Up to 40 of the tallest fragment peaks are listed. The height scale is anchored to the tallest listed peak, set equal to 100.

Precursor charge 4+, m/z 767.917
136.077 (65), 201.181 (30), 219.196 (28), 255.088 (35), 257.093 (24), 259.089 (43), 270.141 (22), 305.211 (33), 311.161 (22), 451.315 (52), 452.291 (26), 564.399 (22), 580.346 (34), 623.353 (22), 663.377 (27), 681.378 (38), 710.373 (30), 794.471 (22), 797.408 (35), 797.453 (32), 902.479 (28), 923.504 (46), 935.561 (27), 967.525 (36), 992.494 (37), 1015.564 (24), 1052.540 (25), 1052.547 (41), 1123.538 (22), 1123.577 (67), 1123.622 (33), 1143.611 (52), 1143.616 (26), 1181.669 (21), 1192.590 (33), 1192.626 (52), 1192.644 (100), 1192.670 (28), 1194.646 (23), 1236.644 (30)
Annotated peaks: 623.353 [y5], 710.373 [y6 +S], 797.408 [y7 +S], 967.525 [y9 +GL], 1192.626 [y11 +PQ], 1194.646 [y22++], 580.346 [b2 +(+304.21)-FQ], 681.378 [b3 +T], 794.471 [b4 +L], 923.504 [b5 +E], 1052.547 [b6 +E], 1123.577 [b7 +A], 1236.644 [y23-NH3++], 663.377 [b3-H2O], 305.211 [whole tag]
Leading candidate: (+304.21)-FQTLEEAIILNNSVPQGLSSSIFTR
Chance of being right: 90%
Runners-up: none in contention
Intensity explained: 38%
Cleavages seen: 11 of 24
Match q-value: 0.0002

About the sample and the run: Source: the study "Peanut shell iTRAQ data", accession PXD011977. Species: Arachis hypogaea. Recorded for this sample: run type: fraction series; material: shell; extract: high-pH reversed-phase peptide fraction; itraq channels: mixed treatment conditions. Digest: trypsin. Analysis was carried out on TripleTOF 5600.